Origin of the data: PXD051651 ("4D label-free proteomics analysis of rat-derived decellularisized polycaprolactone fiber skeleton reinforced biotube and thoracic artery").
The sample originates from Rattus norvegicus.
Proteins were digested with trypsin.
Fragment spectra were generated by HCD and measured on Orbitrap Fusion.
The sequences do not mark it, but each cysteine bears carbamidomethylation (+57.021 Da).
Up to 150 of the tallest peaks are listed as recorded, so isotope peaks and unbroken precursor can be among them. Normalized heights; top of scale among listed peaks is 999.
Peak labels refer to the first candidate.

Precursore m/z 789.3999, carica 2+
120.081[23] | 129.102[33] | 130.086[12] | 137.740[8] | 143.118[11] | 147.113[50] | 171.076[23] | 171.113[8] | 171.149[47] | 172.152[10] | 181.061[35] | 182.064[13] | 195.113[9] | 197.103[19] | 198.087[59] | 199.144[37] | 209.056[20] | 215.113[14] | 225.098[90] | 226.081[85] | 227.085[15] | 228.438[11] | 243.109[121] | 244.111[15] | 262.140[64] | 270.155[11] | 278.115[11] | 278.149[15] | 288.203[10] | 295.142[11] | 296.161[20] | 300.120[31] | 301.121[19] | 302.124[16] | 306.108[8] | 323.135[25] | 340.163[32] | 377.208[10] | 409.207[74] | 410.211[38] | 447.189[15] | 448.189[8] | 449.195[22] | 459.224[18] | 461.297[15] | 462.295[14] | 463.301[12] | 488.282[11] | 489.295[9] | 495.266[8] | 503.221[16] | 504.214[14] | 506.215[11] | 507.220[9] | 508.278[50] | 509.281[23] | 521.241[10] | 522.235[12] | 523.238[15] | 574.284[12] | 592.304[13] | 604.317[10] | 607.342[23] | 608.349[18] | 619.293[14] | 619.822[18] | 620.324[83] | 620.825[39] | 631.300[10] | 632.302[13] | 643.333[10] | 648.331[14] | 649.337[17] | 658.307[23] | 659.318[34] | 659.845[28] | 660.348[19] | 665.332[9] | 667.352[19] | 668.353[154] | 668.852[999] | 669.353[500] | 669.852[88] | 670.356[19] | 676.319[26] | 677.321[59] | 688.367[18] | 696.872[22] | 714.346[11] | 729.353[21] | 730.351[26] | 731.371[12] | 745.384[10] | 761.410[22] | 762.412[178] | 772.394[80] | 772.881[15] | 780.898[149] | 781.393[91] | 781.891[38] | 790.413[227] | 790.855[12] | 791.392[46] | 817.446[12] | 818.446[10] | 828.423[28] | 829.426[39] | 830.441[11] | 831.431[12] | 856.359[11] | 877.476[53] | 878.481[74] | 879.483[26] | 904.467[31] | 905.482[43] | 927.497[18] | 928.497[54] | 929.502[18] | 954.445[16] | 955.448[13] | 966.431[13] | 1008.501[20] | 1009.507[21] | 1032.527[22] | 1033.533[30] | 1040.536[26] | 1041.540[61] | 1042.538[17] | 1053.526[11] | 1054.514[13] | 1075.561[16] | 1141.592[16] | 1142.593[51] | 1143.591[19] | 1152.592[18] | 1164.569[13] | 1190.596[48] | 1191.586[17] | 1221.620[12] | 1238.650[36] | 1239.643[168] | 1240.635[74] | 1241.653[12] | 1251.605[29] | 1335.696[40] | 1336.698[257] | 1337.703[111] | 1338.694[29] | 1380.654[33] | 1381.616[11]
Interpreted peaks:
147.113,y1
262.140,y2
409.207,y3
508.278,y4
607.342,y5
877.476,y8
1040.536,y9
1141.592,y10
1238.650,y11
619.822,y11^2
1335.696,y12
668.353,y12^2
243.109,b2
340.163,b3
129.102,y1-H2O
130.086,y1-NH3
1221.620,y11-NH3
659.845,y12-NH3^2
225.098,b2-H2O
226.081,b2-NH3
323.135,b3-NH3
521.241,b5-NH3
954.445,b9-NH3
215.113,a2
780.898,precursor-NH3^2
278.149,internal PPT-H2O
296.161,internal PPT
459.224,internal PPTY
632.302,internal PTYGNV
120.081,F immonium
227.085,b2-NH3 M+1
244.111,b2 M+1
410.211,y3 M+1
509.281,y4 M+1
608.349,y5 M+1
660.348,y12-NH3^2 M+1
781.393,precursor-NH3^2 M+1
781.891,precursor-NH3^2 M+2
955.448,b9-NH3 M+1
Proposed peptide: QNPPTYGNVVVFDK
Certainty: 0.99
Mods: none
Monoisotopic mass: 1576.7886 Da
Bonds covered: 10 of 13
Protein's organism: Rattus norvegicus
Neutral mass: 1576.785 Da